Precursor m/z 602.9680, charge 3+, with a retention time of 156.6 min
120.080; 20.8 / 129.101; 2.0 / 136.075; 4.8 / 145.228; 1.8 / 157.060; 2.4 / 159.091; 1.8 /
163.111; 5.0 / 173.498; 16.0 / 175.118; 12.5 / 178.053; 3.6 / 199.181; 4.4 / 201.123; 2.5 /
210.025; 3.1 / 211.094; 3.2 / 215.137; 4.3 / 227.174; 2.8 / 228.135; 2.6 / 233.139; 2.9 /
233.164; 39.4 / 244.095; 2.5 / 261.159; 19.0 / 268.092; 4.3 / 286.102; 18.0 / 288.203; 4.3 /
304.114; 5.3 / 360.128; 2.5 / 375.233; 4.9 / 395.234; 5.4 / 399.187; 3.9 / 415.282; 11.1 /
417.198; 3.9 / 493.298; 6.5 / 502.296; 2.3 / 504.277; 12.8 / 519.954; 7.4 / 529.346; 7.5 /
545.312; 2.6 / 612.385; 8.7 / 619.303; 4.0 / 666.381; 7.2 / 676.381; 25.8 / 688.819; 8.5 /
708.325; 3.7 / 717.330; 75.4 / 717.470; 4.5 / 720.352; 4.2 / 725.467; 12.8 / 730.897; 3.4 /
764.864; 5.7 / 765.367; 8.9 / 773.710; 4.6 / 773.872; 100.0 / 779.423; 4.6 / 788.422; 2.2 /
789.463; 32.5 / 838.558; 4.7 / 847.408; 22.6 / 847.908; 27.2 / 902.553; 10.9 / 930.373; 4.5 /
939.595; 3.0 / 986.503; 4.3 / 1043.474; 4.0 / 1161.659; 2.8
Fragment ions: y1 +R (175.118); y2 +L (288.203); y3 +S (375.233); y4 +E (504.277); y5 +D (619.303); y6 +T (720.352); y12(2+) (688.819); y13(2+) +G (717.330); y14(2+) +I (773.872); y15(2+) +F (847.408); b2 +LF (261.159); b9 (986.503); y13-H2O(2+) (708.325); y14-H2O(2+) (764.864); y14-NH3(2+) (765.367); a2 (233.164); LS internal (201.123); IGG internal (228.135); Imm-F (120.080); y15(2+)+i (847.908)
Ranking:
1) LFIGGLSFETTDESLR plus a sodium ion in place of a proton (+21.982 Da), site not determined [good, 90%]
From protein: Heterogeneous nuclear ribonucleoprotein A1 (Hnrnpa1, P49312)

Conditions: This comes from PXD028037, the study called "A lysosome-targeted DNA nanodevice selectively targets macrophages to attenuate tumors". The origin of the sample is Mus musculus. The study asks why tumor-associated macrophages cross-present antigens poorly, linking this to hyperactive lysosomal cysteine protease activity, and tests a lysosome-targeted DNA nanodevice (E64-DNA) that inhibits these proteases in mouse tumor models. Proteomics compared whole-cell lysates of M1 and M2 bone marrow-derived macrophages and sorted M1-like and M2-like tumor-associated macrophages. enzyme=trypsin. Fragment spectra were generated by HCD and measured on Orbitrap Fusion Lumos.